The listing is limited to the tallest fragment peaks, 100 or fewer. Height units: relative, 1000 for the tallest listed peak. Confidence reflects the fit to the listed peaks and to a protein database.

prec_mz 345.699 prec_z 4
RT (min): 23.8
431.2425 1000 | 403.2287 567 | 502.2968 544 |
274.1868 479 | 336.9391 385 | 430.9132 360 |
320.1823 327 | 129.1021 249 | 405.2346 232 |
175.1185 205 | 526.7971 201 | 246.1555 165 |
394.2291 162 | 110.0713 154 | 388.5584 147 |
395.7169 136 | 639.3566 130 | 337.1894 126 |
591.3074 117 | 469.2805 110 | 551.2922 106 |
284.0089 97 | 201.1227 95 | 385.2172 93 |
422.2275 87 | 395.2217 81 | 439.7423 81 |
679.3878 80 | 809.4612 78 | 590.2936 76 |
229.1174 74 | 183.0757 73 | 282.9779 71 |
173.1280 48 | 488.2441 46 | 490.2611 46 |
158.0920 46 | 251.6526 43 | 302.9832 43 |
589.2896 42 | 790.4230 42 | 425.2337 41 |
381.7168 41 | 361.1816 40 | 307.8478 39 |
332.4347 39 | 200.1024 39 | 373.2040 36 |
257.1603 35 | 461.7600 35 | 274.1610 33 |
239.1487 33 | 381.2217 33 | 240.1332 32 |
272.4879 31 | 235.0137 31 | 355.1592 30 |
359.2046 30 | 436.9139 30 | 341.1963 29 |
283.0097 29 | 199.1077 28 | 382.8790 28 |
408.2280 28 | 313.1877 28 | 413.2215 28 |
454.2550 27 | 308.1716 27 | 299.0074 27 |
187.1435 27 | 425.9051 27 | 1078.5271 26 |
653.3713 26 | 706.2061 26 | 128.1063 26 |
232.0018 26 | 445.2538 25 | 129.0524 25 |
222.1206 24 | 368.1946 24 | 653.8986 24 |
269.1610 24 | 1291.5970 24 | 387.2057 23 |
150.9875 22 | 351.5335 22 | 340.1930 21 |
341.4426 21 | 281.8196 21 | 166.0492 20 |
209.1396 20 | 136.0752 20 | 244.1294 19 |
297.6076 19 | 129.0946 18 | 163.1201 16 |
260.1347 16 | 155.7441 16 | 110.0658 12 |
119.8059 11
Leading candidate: AQKDKGLHVEVR (confidence 0.99)
Modifications: none
Calculated mass: 1378.7681 Da
Intensity explained: 45%
Protein match: ATPase MORC2 (MORC2, Q9Y6X9)
Location: 791-802
Species: Homo sapiens
Order not fixed by the main ion series: G6-L7
Marked peaks:
110.0713	immonium H
158.0920	y1-NH3
175.1185	y1
183.0757	b2-NH3
200.1024	b2
201.1227	int VE-CO
229.1174	int VE
244.1294	int KD
251.6526	y4²⁺
257.1603	y2-NH3
274.1868	y2
308.1716	int GLH
313.1877	y8³⁺
320.1823	y5²⁺
341.1963	precursor-H2O⁴⁺
341.4426	precursor-NH3⁴⁺
351.5335	y9³⁺
385.2172	y3-H2O
394.2291	y10³⁺
403.2287	y3
405.2346	y7²⁺
436.9139	y11³⁺
439.7423	b8²⁺
469.2805	y8²⁺
502.2968	y4
526.7971	y9²⁺
639.3566	y5
809.4612	y7

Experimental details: Source organism: Homo sapiens. Protease used: trypsin. Fragmentation used: HCD.